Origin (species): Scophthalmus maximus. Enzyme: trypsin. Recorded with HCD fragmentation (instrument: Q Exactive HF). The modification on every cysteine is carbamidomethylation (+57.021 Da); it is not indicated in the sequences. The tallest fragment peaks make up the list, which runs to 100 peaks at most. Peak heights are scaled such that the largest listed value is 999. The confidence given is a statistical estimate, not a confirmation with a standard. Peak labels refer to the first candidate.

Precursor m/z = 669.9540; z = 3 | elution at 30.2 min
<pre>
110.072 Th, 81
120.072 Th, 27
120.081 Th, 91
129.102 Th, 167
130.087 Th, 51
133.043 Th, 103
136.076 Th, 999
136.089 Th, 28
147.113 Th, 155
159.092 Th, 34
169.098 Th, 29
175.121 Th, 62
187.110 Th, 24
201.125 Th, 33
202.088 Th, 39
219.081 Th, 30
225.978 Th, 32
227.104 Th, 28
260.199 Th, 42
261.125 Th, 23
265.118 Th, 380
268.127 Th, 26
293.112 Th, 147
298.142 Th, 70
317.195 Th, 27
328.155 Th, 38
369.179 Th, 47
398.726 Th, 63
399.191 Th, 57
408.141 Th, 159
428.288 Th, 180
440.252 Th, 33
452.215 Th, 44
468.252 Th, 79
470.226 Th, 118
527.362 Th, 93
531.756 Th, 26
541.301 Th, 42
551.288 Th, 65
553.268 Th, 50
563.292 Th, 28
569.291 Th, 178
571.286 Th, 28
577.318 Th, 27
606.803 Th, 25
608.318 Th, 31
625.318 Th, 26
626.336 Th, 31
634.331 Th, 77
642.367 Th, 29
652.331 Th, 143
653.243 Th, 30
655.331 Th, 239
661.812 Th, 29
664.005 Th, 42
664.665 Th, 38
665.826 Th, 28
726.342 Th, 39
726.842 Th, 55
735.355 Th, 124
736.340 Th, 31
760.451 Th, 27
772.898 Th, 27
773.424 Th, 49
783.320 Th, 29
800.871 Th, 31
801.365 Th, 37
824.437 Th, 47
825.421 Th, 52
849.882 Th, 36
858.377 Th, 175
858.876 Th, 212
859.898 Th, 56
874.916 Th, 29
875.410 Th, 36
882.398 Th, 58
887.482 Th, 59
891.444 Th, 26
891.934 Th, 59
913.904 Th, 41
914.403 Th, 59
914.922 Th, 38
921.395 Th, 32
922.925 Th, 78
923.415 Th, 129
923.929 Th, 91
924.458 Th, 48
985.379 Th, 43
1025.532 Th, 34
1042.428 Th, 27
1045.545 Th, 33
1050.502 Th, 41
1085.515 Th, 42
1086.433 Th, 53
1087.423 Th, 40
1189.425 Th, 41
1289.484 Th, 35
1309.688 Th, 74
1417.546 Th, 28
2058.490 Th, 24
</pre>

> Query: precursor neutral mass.
Using (m/z − 1.00728) × 3, the mass is 2006.840 Da.

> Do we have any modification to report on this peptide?
The answer is no.

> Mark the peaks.
mz,ion
147.113,y1 +K
260.199,y2 +I
428.288,y4 +PA
527.362,y5 +V
773.424,y7 +MD
887.482,y8 +N
563.292,y10(2+) +TH
606.803,y11(2+) +S
655.331,y12(2+) +P
735.355,y13(2+) +C
800.871,y14(2+) +M
858.377,y15(2+) +D
293.112,b2 +YE
408.141,b3 +D
129.102,y1-H2O
130.087,y1-NH3
726.342,y13-H2O(2+)
726.842,y13-NH3(2+)
849.882,y15-NH3(2+)
913.904,y16-H2O(2+)
914.403,y16-NH3(2+)
265.118,a2
169.098,internal PA
110.072,imm(H)
133.043,imm(C(cam))
136.076,imm(Y)
801.365,y14(2+) M+1
858.876,y15(2+) M+1

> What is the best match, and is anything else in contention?
YEDMCPSTHNMDVPAIK
Confidence in the match: probable, 90%

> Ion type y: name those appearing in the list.
y1, y2, y4, y5, y7, y8, y10, y11, y12, y13, y14 and y15.

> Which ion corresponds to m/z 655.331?
Ion: y12(2+). m/z: 655.331. Corresponds to the last 12 residues (PSTHNMDVPAIK), charge 2+.

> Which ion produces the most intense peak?
The ion observed at m/z 136.076 is imm(Y). It represents the immonium ion of tyrosine.

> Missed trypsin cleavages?
The peptide contains none.